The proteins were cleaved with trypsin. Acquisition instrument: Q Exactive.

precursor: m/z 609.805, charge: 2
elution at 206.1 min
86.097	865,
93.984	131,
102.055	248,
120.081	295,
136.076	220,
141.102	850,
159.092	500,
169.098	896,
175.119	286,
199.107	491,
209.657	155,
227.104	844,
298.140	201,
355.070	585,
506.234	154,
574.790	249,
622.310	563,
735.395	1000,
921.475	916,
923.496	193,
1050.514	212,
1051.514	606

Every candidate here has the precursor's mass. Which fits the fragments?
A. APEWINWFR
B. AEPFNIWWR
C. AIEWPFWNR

Answer: A, APEWINWFR.

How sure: 99%
Fragment annotation: {"86.097": "Imm-L/I", "102.055": "Imm-E", "120.081": "Imm-F", "141.102": "a2+", "159.092": "Imm-W", "169.098": "b2+", "175.119": "y1+", "199.107": "int(PE-CO)", "227.104": "int(PE)", "298.140": "b3+", "622.310": "y4+", "735.395": "y5+", "921.475": "y6+", "1050.514": "y7+"}